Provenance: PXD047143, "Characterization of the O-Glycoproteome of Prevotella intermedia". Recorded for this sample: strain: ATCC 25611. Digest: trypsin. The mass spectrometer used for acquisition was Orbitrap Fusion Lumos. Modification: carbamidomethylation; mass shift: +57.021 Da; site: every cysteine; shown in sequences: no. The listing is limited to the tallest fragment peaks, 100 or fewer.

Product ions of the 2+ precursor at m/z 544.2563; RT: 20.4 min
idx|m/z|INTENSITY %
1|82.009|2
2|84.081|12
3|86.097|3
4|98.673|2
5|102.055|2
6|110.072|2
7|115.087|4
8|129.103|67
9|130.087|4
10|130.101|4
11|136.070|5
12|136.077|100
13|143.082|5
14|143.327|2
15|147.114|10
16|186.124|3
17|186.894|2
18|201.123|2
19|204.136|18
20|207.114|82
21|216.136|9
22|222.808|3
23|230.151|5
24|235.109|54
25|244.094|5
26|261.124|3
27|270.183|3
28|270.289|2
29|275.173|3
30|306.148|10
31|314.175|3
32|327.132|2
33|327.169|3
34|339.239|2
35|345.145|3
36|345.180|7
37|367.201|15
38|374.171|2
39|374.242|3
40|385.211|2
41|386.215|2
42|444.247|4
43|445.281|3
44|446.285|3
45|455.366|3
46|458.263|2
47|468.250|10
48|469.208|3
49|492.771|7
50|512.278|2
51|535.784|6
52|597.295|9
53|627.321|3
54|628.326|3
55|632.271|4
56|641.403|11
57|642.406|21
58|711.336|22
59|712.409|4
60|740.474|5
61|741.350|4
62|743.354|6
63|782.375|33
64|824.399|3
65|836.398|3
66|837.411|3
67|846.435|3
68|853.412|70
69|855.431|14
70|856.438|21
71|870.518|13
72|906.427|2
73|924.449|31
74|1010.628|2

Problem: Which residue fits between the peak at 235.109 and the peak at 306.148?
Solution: gap=71.039; residue=alanine (A); residue mass=71.037

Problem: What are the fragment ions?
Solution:
- 147.114: y_1
- 204.136: y_2
- 367.201: y_3
- 468.250: y_4
- 597.295: y_5
- 711.336: y_6
- 782.375: y_7
- 853.412: y_8
- 924.449: y_9
- 235.109: b_2
- 306.148: b_3
- 129.103: y_1-H2O
- 130.087: y_1-NH3
- 186.124: y_2-H2O
- 207.114: a_2
- 115.087: internal AA-CO
- 143.082: internal AA
- 244.094: internal NE
- 327.132: internal NET-H2O
- 345.145: internal NET
- 84.081: K-NH3 immonium
- 102.055: E immonium
- 136.077: Y immonium

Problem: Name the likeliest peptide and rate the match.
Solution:
- YAAANETYGK 99%